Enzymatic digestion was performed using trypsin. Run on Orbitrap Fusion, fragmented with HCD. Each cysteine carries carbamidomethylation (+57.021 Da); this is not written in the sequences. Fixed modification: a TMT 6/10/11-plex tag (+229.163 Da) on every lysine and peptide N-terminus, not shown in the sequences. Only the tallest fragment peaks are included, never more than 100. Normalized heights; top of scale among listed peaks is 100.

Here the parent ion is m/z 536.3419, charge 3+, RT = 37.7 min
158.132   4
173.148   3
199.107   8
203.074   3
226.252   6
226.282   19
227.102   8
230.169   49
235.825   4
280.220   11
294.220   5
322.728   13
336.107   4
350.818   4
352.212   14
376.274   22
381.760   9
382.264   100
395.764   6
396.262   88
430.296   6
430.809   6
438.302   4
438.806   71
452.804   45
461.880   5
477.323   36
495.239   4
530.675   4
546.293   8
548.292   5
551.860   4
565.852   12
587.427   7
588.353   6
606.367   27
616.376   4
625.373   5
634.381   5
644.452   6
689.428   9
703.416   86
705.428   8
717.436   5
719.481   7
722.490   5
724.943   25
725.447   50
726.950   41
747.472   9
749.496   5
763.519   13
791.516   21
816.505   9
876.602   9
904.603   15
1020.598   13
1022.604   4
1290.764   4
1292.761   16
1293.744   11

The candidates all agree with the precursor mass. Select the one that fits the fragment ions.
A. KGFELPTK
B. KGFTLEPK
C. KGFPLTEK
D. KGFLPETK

D, peptide KGFLPETK.

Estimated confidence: 0.99
Annotated peaks: 199.107: int. PE-28, 227.102: int. PE, 230.169: intact tag, 294.220: b1^2+, 322.728: b2^2+, 352.212: y4^2+, 376.274: y1, 396.262: b3^2+, 452.804: b4^2+, 477.323: y2, 565.852: b6^2+, 587.427: b1, 588.353: y3-18, 606.367: y3, 616.376: b7^2+, 644.452: b2, 703.416: y4, 763.519: a3, 791.516: b3, 816.505: y5, 876.602: a4, 904.603: b4, 1020.598: y7